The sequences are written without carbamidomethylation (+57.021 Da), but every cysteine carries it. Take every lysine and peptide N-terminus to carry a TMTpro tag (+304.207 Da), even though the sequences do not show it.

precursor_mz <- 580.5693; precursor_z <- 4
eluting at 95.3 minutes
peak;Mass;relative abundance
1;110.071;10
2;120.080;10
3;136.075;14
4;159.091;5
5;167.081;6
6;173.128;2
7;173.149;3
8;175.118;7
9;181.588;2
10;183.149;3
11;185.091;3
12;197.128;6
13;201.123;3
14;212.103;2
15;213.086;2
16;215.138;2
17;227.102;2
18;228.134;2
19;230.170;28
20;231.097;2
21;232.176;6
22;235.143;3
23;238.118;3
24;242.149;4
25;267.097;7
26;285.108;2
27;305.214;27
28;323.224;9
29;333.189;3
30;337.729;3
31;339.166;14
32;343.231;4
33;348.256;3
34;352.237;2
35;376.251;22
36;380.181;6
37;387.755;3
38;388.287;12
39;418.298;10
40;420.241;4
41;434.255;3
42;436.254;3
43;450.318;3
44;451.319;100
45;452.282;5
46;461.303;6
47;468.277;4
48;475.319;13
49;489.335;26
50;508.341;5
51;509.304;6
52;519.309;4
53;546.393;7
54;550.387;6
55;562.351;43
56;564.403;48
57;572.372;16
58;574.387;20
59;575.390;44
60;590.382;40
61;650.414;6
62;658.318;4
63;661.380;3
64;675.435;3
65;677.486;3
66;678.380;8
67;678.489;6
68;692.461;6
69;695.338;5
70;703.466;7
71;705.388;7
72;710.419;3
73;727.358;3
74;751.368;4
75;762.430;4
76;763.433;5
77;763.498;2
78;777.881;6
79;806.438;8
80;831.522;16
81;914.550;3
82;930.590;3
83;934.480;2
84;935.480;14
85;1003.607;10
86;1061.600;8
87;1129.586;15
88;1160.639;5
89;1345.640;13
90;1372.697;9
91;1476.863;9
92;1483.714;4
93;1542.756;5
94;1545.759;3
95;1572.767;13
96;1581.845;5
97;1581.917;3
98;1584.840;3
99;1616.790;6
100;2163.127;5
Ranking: {"AITIAGVPQSVTECVK, carrying a calcium ion in place of two protons (+37.947 Da) at an undetermined site": 0.90}
Taxon: Mus musculus; Observed mass: 2318.248 Da
Identified fragments: [(451.32, "y1"), (550.39, "y2"), (710.42, "y3"), (695.34, "y9++"), (1545.76, "y11"), (1616.79, "y12"), (376.25, "b1"), (489.34, "b2"), (590.38, "b3"), (703.47, "b4"), (831.52, "b6"), (930.59, "b7"), (572.37, "b3-H2O"), (348.26, "a1"), (228.13, "int(AGV)"), (242.15, "int(IAG)"), (305.21, "intact tag")]

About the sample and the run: Source organism: Mus musculus. Experimental condition: material: chondrocytes; extract: total protein (unenriched); fraction: 12. Digested with trypsin. Spectrometer: Orbitrap Fusion Lumos.